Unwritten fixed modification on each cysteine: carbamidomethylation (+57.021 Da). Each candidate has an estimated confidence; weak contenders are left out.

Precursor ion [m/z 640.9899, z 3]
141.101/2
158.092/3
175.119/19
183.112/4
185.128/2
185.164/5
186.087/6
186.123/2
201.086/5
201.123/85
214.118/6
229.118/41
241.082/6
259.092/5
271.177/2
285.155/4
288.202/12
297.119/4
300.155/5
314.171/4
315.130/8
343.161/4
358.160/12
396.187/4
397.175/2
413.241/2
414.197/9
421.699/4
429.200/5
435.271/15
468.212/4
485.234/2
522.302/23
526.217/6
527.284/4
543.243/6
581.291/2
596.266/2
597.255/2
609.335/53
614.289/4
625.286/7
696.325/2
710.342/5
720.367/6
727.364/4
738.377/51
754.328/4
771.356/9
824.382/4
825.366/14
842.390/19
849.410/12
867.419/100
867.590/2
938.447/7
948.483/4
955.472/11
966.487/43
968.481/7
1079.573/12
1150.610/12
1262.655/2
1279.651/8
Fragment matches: 175.12 [y1]; 288.20 [y2]; 435.27 [y3]; 522.30 [y4]; 609.34 [y5]; 738.38 [y6]; 867.42 [y7]; 966.49 [y8]; 1079.57 [y9]; 1150.61 [y10]; 1279.65 [y11]; 229.12 [b2]; 358.16 [b3]; 429.20 [b4]; 543.24 [b5]; 771.36 [b7]; 842.39 [b8]; 955.47 [b9]; 158.09 [y1-NH3]; 271.18 [y2-NH3]; 720.37 [y6-H2O]; 849.41 [y7-H2O]; 948.48 [y8-H2O]; 526.22 [b5-NH3]; 625.29 [b6-NH3]; 754.33 [b7-NH3]; 824.38 [b8-H2O]; 825.37 [b8-NH3]; 938.45 [b9-NH3]; 201.12 [a2]; 185.13 [int AL]; 186.09 [int AN]; 186.12 [int NV-CO]; 201.09 [int EA]; 214.12 [int NV]; 241.08 [int EE-H2O]; 259.09 [int EE]; 285.16 [int ANV]; 297.12 [int EAN-H2O]; 300.16 [int VEA]; 314.17 [int LEA]; 315.13 [int EAN]; 343.16 [int NVE]; 413.24 [int VEAL]; 414.20 [int EANV]
Best match: DLEANVEALVEESSFLR 99%
Modifications: none; Formula: C83H133N21O31; Calculated mass: 1919.9476 Da; Precursor error: +0.1 ppm; Bonds covered: 15 of 16; Source protein: Keratin, type II cuticular Hb5 (KRT85, P78386); Protein positions: 241-257; Species: Homo sapiens; Measured neutral mass: 1919.948 Da; Peptide ends: one end was not made by the enzyme; Order not shown by the fragments: D1-L2

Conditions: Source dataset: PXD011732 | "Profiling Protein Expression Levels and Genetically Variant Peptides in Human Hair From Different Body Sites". The sample originates from Homo sapiens. Protease used: trypsin. The peptide ions were fragmented by HCD; the mass spectrometer was Q Exactive.